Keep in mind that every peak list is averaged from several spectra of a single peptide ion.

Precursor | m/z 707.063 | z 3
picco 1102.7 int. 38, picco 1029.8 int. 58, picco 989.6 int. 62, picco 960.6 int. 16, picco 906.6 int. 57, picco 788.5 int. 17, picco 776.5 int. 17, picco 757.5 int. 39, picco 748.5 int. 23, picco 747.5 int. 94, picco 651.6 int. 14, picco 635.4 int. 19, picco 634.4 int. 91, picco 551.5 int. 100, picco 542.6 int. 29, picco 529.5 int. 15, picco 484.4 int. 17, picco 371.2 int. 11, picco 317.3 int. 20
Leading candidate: SIRPYGTVNLLSALTSEAVK
Estimated probability: 0.90
Elemental formula: C94H159N25O30
Calculated monoisotopic mass: 2118.1685 Da
Explained intensity: 58%
What each peak is:
picco 1102.7 int. 38 ?, picco 1029.8 int. 58 ?, picco 989.6 int. 62 ?, picco 960.6 int. 16 ?, picco 906.6 int. 57 ?, picco 788.5 int. 17 ?, picco 776.5 int. 17 ?, picco 757.5 int. 39 b7-H2O, picco 748.5 int. 23 y7 M+1, picco 747.5 int. 94 y7, picco 651.6 int. 14 b12^2, picco 635.4 int. 19 y6 M+1, picco 634.4 int. 91 y6, picco 551.5 int. 100 b10^2, picco 542.6 int. 29 b10-H2O^2, picco 529.5 int. 15 ?, picco 484.4 int. 17 ?, picco 371.2 int. 11 ?, picco 317.3 int. 20 y3

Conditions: The origin of the sample is Zea mays. Fragmentation | HCD. Fragment m/z values are accurate only to about 0.5.